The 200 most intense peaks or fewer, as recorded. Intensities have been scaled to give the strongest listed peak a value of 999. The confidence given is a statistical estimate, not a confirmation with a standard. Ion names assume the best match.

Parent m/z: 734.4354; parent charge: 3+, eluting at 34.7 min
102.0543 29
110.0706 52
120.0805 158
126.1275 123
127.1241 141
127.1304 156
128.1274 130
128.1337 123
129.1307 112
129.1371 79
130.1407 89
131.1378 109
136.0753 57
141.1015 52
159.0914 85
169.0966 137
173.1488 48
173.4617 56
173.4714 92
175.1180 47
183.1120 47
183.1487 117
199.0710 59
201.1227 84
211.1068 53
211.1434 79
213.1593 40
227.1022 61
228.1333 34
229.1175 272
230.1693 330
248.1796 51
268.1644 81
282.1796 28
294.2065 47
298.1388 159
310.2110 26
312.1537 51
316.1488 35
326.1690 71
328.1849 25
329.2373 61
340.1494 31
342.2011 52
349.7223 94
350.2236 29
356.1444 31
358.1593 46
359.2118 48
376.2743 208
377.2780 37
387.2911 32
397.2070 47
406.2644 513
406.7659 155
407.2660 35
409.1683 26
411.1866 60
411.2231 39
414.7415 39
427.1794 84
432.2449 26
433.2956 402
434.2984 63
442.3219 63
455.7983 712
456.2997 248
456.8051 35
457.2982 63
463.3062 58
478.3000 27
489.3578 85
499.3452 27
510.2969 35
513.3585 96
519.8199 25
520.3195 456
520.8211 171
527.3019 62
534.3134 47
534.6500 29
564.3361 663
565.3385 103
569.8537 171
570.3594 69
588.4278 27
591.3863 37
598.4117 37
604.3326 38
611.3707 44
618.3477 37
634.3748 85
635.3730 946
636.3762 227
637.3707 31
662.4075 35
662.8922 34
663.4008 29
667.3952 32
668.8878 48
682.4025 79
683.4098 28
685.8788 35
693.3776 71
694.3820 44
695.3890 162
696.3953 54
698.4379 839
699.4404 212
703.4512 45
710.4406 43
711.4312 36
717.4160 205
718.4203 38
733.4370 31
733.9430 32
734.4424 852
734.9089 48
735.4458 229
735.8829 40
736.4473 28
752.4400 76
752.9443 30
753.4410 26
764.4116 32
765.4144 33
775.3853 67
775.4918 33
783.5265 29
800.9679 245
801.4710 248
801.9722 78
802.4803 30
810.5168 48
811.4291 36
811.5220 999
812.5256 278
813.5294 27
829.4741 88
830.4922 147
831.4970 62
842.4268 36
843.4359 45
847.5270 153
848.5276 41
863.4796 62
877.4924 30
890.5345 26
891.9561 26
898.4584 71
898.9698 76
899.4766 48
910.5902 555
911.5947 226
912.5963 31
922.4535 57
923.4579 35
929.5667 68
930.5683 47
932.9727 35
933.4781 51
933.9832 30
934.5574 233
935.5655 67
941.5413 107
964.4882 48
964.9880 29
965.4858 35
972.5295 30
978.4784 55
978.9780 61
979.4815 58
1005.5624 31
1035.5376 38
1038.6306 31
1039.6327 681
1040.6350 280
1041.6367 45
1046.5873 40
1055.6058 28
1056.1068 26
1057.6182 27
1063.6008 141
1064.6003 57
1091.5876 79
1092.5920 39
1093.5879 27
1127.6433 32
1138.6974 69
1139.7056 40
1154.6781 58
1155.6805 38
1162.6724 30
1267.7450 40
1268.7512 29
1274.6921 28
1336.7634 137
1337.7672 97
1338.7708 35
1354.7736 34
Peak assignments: 376.2743 [y1 +K[+229.1629]] | 564.3361 [y2 +M[+57.0215]] | 635.3730 [y3 +A] | 847.5270 [y5 +LV] | 934.5574 [y6 +S] | 1063.6008 [y7 +E] | 1162.6724 [y8 +V] | 752.4400 [y11^2 +LVE] | 329.2373 [b1 +[+229.1629]-V] | 442.3219 [b2 +I] | 513.3585 [b3 +A] | 698.4379 [b5 +GQ] | 811.5220 [b6 +L] | 910.5902 [b7 +V] | 1039.6327 [b8 +E] | 1138.6974 [b9 +V] | 1267.7450 [b10 +E] | 1354.7736 [b11 +S] | 618.3477 [y3-17] | 717.4160 [y4-17] | 359.2118 [y4-17^2] | 830.4922 [y5-17] | 1274.6921 [y9-17] | 1336.7634 [b11-18] | 783.5265 [a6] | 183.1120 [internal-SL-18] | 201.1227 [internal-SL] | 211.1068 [internal-VE-18] | 213.1593 [internal-LV] | 229.1175 [internal-VE] | 298.1388 [internal-VES-18] | 316.1488 [internal-VES] | 328.1849 [internal-VEV] | 340.1494 [internal-EVE-18] | 342.2011 [internal-LVE] | 358.1593 [internal-EVE] | 102.0543 [immonium E] | 230.1693 [whole tag] | 126.1275 [reporter] | 127.1241 [reporter] | 127.1304 [reporter] | 128.1274 [reporter] | 128.1337 [reporter] | 129.1307 [reporter] | 129.1371 [reporter] | 130.1407 [reporter] | 131.1378 [reporter] | 377.2780 [y1 isotope] | 565.3385 [y2 isotope] | 636.3762 [y3 isotope] | 699.4404 [b5 isotope] | 718.4203 [y4-17 isotope] | 752.9443 [y11^2 isotope] | 753.4410 [y11^2 2nd isotope] | 812.5256 [b6 isotope] | 813.5294 [b6 2nd isotope] | 831.4970 [y5-17 isotope] | 848.5276 [y5 isotope] | 911.5947 [b7 isotope] | 912.5963 [b7 2nd isotope] | 935.5655 [y6 isotope] | 1040.6350 [b8 isotope] | 1041.6367 [b8 2nd isotope] | 1064.6003 [y7 isotope] | 1139.7056 [b9 isotope] | 1268.7512 [b10 isotope] | 1337.7672 [b11-18 isotope] | 1338.7708 [b11-18 2nd isotope]
Proposed peptide: [+229.1629]-VIAGQLVEVESLVAM[+57.0215]K[+229.1629], 90%
Mods: a TMT 6/10/11-plex tag on the N-terminus, carbamidomethylation on M15 and a TMT 6/10/11-plex tag on K16
Theoretical neutral mass: 2200.2907 Da
Intensity explained: 51%
Bond coverage: 13 of 15
Protein: NADH-ubiquinone oxidoreductase 78 kDa subunit, mitochondrial (CTHT_0005960, G0RYA1)
Protein positions: 353-368
Precursor neutral mass: 2200.284 Da
Order taken from the database: G4-Q5, L12-V13

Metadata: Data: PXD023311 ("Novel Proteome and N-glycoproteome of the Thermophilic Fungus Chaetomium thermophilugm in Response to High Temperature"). The origin of the sample is Thermochaetoides thermophila. The sample: strain: CGMCC 3.17990; material: mycelium; medium: CCM medium; time: 3 days growth; temperature: 30, 50 and 55 °C mixed in one TMT set; fraction: 12. Digested with trypsin. Spectra were acquired by HCD fragmentation; the instrument was Q Exactive Plus.